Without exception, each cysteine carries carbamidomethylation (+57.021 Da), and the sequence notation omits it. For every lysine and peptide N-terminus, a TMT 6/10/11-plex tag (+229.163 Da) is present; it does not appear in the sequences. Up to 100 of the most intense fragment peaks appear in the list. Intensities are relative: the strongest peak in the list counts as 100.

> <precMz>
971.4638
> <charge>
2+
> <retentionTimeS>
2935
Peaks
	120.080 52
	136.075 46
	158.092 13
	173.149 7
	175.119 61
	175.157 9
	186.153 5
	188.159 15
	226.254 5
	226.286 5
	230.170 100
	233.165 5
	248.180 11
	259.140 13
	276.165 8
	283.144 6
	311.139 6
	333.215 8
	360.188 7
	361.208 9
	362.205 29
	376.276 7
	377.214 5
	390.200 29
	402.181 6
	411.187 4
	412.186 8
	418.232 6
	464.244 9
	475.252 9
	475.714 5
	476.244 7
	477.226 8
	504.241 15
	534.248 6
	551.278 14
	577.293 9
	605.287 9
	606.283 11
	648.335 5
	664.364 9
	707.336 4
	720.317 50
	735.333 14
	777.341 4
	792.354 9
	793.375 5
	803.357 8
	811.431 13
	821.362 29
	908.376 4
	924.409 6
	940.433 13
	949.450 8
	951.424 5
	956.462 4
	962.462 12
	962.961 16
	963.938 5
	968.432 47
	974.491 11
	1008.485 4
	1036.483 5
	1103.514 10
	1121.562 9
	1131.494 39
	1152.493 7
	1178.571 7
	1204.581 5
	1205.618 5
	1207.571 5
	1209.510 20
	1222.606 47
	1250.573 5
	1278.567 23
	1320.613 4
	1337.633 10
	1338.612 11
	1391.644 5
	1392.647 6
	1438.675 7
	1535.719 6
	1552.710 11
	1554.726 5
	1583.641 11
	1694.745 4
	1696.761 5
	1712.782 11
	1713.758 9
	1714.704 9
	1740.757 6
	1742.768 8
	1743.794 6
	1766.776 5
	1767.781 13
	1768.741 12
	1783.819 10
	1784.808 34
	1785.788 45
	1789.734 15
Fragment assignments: 120.08 = F immonium; 136.08 = Y immonium; 158.09 = y1-NH3; 175.12 = y1; 230.17 = intact tag; 259.14 = y2-NH3; 276.17 = y2; 283.14 = int FY-CO; 311.14 = int FY; 360.19 = y3-NH3; 362.21 = a1; 377.21 = y3; 390.20 = b1; 412.19 = int TFY; 464.24 = y4; 476.24 = a2; 504.24 = b2; 534.25 = y5-NH3; 551.28 = y5; 577.29 = a3; 605.29 = b3; 664.36 = y6; 720.32 = b4; 803.36 = b5-H2O; 811.43 = y7; 821.36 = b5; 940.43 = a6; 962.46 = p-H2O^2; 962.96 = p-H2O^2 13C; 968.43 = b6; 974.49 = y8; 1121.56 = y9; 1131.49 = b7; 1204.58 = y10-H2O; 1222.61 = y10; 1250.57 = a8; 1278.57 = b8; 1320.61 = y11-NH3; 1337.63 = y11; 1391.64 = b9; 1392.65 = b9 13C; 1438.68 = y12; 1552.71 = y13
Top candidate: CNTDTFYFISSTTR (confidence 0.99)
Modifications: only the fixed ones; Molecular formula: C82[13C]4H129N20[15N]O28S; Precursor mass error: -0.6 ppm; Backbone bonds with an ion: 13 of 13; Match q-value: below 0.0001; Source protein: ATPase family gene 2 protein homolog A (AFG2A, Q8NB90); Location: 318-331; Neutral mass: 1940.913 Da

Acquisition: Organism of origin: Homo sapiens. The digest was prepared with trypsin. Precursors were fragmented using HCD; instrument: Orbitrap Fusion.